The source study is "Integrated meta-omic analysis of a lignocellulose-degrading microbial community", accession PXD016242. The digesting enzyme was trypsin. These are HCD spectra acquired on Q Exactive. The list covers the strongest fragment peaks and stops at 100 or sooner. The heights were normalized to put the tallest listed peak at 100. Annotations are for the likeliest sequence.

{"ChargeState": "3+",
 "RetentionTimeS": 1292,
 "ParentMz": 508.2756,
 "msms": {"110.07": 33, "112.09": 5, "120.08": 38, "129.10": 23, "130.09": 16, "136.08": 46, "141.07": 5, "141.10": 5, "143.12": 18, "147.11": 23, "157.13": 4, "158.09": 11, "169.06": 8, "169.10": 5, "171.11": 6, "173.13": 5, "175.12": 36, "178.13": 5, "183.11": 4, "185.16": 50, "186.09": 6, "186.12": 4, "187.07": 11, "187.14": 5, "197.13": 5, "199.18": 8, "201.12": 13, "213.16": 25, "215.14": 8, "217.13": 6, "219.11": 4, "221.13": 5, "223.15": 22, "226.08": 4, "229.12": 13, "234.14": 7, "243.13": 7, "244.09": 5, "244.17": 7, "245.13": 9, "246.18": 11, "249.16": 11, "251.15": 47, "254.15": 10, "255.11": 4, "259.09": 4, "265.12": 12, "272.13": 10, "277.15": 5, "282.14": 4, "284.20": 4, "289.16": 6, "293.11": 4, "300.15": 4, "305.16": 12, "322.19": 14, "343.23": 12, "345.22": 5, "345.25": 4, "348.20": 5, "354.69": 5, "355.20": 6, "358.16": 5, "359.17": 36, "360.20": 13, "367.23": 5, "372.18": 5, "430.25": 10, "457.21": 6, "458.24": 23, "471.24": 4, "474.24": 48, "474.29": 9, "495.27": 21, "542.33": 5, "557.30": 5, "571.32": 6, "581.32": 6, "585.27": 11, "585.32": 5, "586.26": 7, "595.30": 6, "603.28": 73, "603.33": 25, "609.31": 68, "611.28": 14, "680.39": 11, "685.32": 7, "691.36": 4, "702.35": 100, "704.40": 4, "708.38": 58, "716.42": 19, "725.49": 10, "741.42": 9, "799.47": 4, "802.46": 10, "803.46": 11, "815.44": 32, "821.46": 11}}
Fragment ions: y1 +R = 175.12; y2 +N = 289.16; y3 +A = 360.20; y4 +N = 474.24; y5 +E = 603.28; y6 +V = 702.35; y7 +L = 815.44; b2 +HL = 251.15; b3 +P = 348.20; b4 +F = 495.27; b5 +N = 609.31; b5^2 = 305.16; b6 +V = 708.38; b6^2 = 354.69; b7 +L = 821.46; y1-NH3 = 158.09; y2-NH3 = 272.13; y4-NH3 = 457.21; y5-H2O = 585.27; y5-NH3 = 586.26; y6-NH3 = 685.32; b6-NH3 = 691.36; a2 = 223.15; a5 = 581.32; a6 = 680.39; int VL-CO = 185.16; int NA = 186.09; int VE-CO = 201.12; int VL = 213.16; int PF-CO = 217.13; int EN-H2O = 226.08; int VE = 229.12; int EN = 244.09; int PF = 245.13; int PFN = 359.17; int PFNV = 458.24; int PFNVL = 571.32; immonium H = 110.07; immonium R-NH3 = 112.09; immonium F = 120.08
Putative IDs:
* HLPFNVLVENANR (prob. 99%)
PTMs: none
Formula: C68H107N21O19
Monoisotopic mass: 1521.8052 Da
Precursor error: -0.2 ppm
Intensity explained: 63%
Bond coverage: 11 of 12
From protein: ROK family protein (Cthe_0390, A3DCE9)
Species: Acetivibrio thermocellus
Measured neutral mass: 1521.805 Da
Residues the ladder does not order: H1-L2